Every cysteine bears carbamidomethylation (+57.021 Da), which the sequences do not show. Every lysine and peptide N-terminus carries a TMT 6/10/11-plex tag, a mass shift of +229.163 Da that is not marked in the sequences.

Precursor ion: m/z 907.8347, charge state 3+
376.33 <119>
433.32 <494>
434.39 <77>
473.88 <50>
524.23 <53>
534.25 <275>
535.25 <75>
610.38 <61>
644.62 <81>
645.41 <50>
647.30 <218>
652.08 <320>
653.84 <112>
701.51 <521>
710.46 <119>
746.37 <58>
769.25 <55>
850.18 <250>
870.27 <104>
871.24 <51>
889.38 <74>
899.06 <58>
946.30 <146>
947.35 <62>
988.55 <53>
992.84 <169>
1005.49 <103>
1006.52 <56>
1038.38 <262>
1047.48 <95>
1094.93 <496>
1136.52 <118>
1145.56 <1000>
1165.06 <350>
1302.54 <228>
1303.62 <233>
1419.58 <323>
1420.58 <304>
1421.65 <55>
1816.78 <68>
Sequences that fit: {"FEQQALTGDSLPSLVCVITGK": "90%"}
Formula: C115[13C]8H203N27[15N]2O37S | Calculated mass: 2720.4824 Da | Bond coverage: 11 of 20 | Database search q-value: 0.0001 | Taxon: Mus musculus | Measured neutral mass: 2720.482 Da | Residues the ladder does not order: F1-L6, G8-D9, P12-L14, V15-C16
Interpreted peaks: 376.33 y1; 433.32 y2; 434.39 y2 isotope; 473.88 b6++; 524.23 b7++; 534.25 y3; 535.25 y3 isotope; 610.38 b9++; 644.62 b10-H2O++; 647.30 y4; 652.08 y10++; 653.84 b10++; 701.51 b11-H2O++; 710.46 b11++; 746.37 y5; 850.18 b14-H2O++; 889.38 y6-NH3; 946.30 b6; 947.35 b6 isotope; 1005.49 y7; 1006.52 y7 isotope; 1038.38 b17++; 1047.48 b7; 1094.93 b18++; 1136.52 b19-H2O++ or b19-NH3++; 1145.56 b19++; 1302.54 y10; 1303.62 y10 isotope; 1419.58 b11; 1420.58 b11 isotope

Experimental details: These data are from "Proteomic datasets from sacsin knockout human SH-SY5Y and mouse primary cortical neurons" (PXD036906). Source species: Mus musculus. Proteins were subjected to digestion with trypsin. Fragmented using CID. Fragment tolerance: 0.5 m/z.